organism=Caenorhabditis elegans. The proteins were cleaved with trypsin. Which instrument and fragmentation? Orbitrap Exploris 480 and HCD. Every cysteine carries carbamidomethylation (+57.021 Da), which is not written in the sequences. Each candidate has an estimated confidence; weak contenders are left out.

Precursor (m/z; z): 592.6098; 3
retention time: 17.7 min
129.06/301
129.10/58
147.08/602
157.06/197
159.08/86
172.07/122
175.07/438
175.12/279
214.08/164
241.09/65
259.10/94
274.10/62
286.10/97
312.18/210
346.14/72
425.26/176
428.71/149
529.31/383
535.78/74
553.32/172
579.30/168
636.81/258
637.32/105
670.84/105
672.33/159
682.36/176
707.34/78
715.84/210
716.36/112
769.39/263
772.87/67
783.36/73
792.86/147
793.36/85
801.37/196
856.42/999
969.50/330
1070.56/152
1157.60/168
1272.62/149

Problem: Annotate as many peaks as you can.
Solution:
147.08: a2
157.06: b2-H2O
159.08: SA internal
172.07: GN internal
175.07: b2
175.12: y1
214.08: b3-H2O
241.09: SGN-H2O internal
259.10: SGN internal
274.10: SAD internal
312.18: y2
346.14: b4
425.26: y3
428.71: y7(2+)
535.78: y9(2+)
553.32: y4
579.30: y10(2+)
636.81: y11(2+)
672.33: y12(2+)
682.36: y5
707.34: y13-NH3(2+)
715.84: y13(2+)
769.39: y6
772.87: y14(2+)
792.86: y15-NH3(2+)
801.37: y15(2+)
856.42: y7
969.50: y8
1070.56: y9
1157.60: y10
1272.62: y11

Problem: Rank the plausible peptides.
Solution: SSGNSADSTISSEQLHR
Certainty: almost certain, 99%

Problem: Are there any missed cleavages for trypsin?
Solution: Zero.